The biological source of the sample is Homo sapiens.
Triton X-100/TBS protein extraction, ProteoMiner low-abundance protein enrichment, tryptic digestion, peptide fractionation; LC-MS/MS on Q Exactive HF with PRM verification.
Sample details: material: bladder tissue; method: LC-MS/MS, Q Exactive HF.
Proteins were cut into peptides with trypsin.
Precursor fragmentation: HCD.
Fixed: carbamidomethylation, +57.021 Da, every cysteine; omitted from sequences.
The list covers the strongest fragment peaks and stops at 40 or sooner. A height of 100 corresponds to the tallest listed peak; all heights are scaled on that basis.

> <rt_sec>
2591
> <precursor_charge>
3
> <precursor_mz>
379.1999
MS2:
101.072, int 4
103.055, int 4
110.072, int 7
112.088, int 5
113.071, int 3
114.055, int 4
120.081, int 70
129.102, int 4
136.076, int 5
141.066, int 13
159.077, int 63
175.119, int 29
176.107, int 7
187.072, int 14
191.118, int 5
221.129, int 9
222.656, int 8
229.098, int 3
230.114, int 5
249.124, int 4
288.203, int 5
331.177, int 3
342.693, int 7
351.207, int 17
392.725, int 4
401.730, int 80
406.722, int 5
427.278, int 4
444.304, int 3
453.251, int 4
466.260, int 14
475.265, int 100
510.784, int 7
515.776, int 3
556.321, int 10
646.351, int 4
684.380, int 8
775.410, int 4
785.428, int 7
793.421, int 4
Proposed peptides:
  DAFTQELRR | 99%
Formula: C48H78N16O16
Calculated mass: 1134.5782 Da
Mass error: -0.3 ppm
Share of listed intensity explained: 85%
Bond coverage: 6 of 8
Observed mass: 1134.578 Da
Stretches of unproven order: Q5-E6, L7-R8
Fragment assignments: y1 = 175.12, y3 = 444.30, y3^2+ = 222.66, y5^2+ = 351.21, y6^2+ = 401.73, y7^2+ = 475.27, y8^2+ = 510.78, b2 = 187.07, y3-NH3 = 427.28, y4-NH3 = 556.32, y5-NH3 = 684.38, y5-NH3^2+ = 342.69, y6-NH3 = 785.43, y6-H2O^2+ = 392.73, y7-H2O^2+ = 466.26, a2 = 159.08, FT-CO internal = 221.13, TQ internal = 230.11, FT internal = 249.12, immonium Q = 101.07, immonium R-NH3 = 112.09, immonium F = 120.08